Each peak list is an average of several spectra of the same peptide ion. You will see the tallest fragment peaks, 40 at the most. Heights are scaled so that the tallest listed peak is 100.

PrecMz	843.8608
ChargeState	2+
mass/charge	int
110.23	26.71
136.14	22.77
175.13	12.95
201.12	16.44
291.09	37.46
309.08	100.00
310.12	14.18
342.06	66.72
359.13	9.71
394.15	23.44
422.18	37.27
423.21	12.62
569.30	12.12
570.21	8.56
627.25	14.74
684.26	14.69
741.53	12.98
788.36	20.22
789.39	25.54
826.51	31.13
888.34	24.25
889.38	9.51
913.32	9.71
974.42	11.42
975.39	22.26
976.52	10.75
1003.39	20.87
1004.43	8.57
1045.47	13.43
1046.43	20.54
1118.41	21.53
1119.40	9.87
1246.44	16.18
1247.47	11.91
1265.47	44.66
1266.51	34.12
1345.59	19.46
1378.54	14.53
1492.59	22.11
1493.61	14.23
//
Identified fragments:
mz,ion
110.23,immonium H
291.09,b3-18
309.08,b3
342.06,y3
394.15,a4
422.18,b4
569.30,b5
570.21,y5
627.25,y6
684.26,b6
888.34,y9
889.38,y9 iso1
913.32,b9
1003.39,y10
1004.43,y10 iso1
1118.41,y11
1119.40,y11 iso1
1246.44,b12
1265.47,y12
1266.51,y12 iso1
1345.59,b13
1378.54,y13
1492.59,y14
1493.61,y14 iso1
Top hit: GHNIFDDGGFGEVHAD, firm, 99%
PTMs: none | Chemical formula: C73H99N21O26 | Theoretical neutral mass: 1685.7070 Da | Bond coverage: 11 of 15 | Stretches of unproven order: G1-H2, H14-D16

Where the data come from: The sample was prepared from Zea mays. Fragmentation technique: HCD. Low-resolution MS/MS; allow 0.5 m/z on fragment masses.